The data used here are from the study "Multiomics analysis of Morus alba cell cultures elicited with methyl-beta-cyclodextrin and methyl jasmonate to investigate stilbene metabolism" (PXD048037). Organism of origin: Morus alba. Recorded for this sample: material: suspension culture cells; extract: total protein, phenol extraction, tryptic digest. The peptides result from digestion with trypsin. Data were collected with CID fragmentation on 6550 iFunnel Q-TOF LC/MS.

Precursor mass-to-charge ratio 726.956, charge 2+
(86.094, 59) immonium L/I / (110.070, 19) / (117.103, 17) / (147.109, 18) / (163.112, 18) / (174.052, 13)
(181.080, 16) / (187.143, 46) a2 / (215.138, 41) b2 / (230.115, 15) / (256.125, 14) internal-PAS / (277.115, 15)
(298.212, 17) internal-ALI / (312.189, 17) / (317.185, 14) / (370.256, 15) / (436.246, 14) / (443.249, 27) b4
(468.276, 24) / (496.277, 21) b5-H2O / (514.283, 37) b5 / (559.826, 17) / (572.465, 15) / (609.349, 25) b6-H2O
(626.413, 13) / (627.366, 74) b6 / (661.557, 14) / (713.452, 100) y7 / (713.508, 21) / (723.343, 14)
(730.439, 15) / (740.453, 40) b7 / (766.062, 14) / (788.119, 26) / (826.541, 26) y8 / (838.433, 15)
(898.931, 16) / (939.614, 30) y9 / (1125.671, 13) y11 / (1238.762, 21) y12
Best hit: TLLDALIPASVVLK
Estimated confidence: fairly high
Chemical formula: C68H121N15O19; Theoretical neutral mass: 1451.8963 Da; Explained intensity: 60%; Bond coverage: 6 of 13; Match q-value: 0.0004; Neutral mass: 1451.897 Da; Stretches of unproven order: T1-L2, P8-K14